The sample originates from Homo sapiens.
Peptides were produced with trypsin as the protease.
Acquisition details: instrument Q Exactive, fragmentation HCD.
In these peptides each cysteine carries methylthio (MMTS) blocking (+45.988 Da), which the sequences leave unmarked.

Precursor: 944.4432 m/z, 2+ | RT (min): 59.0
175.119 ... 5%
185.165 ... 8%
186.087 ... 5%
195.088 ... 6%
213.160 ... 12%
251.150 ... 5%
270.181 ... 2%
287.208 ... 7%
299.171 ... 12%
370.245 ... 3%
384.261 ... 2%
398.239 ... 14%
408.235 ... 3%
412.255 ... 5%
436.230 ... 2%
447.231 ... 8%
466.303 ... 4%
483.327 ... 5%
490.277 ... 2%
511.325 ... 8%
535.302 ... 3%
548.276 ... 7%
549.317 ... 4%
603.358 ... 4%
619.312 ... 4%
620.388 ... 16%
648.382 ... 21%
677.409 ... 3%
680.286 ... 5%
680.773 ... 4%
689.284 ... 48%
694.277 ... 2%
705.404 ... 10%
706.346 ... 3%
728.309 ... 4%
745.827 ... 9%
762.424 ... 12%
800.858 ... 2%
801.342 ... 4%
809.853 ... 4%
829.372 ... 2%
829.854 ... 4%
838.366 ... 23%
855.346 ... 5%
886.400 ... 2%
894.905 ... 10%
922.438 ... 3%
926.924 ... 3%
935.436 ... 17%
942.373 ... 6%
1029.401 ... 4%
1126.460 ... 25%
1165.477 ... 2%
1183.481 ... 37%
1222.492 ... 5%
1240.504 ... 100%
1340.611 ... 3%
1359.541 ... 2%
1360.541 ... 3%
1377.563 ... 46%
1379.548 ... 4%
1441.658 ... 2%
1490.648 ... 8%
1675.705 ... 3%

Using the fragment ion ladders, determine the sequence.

Taking the precursor at m/z 944.4432 with its charge of 2+, we get a neutral mass of 1886.872 Da.

Beginning at water plus a proton (19.018), read the y ions from the C-terminus:
y1 175.119: +156.101 = R
y 447.231: +272.112 = unidentified residues
y 548.276: +101.045 = T
y 619.312: +71.036 = A
y 706.346: +87.034 = S
y 855.346: +149.000 = C(+45.99)
y 942.373: +87.027 = S
y 1029.401: +87.028 = S
y 1126.460: +97.059 = P
y 1183.481: +57.021 = G
y 1240.504: +57.023 = G
y 1377.563: +137.059 = H
y 1490.648: +113.085 = L/I
Remaining mass between the last y ion and MH+: 397.23 = unidentified residues

The b ladder begins at 1.007 (a proton) and is read from the N-terminus:
b2 213.160: +212.153 = a gap that may be L/I + V (this step gives no order)
b3 270.181: +57.021 = G
b4 398.239: +128.058 = Q
b5 511.325: +113.086 = L/I
b6 648.382: +137.057 = H
b7 705.404: +57.022 = G
b8 762.424: +57.020 = G
b 1340.611: +578.187 = unidentified residues
b 1441.658: +101.047 = T

From these steps alone: [212.153 Da]GQLHGGPSSCSAT[272.112 Da]R. L is written for L/I.

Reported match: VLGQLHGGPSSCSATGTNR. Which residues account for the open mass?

212.153 = VL (calculated 212.152)
272.112 = GTN (calculated 272.112)
The peptide's calculated mass is 1886.873 Da.

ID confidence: near certain, 99%
What each peak is:
y1 175.119
a2 185.165
internal GQ 186.087
internal HG 195.088
b2 213.160
internal LH 251.150
b3 270.181
internal LGQ 299.171
a4 370.245
b4 398.239
internal LGQL 412.255
internal GQLH 436.230
y4 447.231
a5 483.327
b5 511.325
y5 548.276
y6 619.312
a6 620.388
b6 648.382
a7 677.409
y14-NH3²⁺ 680.773
y14²⁺ 689.284
b7 705.404
y7 706.346
y15²⁺ 745.827
b8 762.424
y16-H2O²⁺ 800.858
y16-NH3²⁺ 801.342
y16²⁺ 809.853
y17-NH3²⁺ 829.854
y17²⁺ 838.366
y8 855.346
y18-NH3²⁺ 886.400
y18²⁺ 894.905
p-H2O²⁺ 935.436
y9 942.373
y10 1029.401
y11 1126.460
y12-H2O 1165.477
y12 1183.481
y13-H2O 1222.492
y13 1240.504
b14 1340.611
y14-H2O 1359.541
y14-NH3 1360.541
y14 1377.563
b15 1441.658
y15 1490.648